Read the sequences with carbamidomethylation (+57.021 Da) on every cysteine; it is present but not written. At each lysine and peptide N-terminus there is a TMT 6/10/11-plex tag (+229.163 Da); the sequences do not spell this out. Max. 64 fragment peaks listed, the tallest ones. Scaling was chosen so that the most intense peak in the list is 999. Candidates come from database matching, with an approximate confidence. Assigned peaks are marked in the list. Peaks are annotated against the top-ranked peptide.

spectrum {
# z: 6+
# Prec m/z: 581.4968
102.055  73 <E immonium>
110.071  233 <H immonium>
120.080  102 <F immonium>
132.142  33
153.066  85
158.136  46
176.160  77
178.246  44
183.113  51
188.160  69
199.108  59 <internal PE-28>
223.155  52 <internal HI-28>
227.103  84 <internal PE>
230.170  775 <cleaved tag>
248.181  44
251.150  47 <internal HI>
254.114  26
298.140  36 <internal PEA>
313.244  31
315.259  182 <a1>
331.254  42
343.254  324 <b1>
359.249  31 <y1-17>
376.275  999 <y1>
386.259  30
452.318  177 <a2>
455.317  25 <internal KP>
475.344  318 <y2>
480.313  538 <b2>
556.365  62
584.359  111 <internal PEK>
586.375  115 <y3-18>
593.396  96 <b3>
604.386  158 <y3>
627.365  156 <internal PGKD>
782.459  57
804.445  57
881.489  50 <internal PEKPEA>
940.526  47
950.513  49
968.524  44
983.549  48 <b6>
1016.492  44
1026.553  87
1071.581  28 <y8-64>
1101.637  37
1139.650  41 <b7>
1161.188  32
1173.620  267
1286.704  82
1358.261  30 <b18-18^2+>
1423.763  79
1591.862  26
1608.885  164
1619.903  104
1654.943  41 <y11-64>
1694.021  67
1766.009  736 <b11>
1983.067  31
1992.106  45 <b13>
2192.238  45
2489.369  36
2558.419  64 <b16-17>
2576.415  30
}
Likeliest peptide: IHIFNERPGKDPEKPEASM[+15.9949]EVK (probable)
Modified residues: oxidation on M19
Elemental formula: C144[13C]16H259N35[15N]4O44S
Monoisotopic mass: 3482.9367 Da
Error: +0.1 ppm
Protein: Inter-alpha-trypsin inhibitor heavy chain H2 (ITIH2, P19823)
Position in protein: 869-890
Precursor neutral mass: 3482.937 Da

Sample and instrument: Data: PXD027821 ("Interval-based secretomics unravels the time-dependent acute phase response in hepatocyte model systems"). Sample: Homo sapiens. Experimental condition: material: secretome (cell culture supernatant). The proteins underwent trypsin digestion. The peptides were measured on Q Exactive.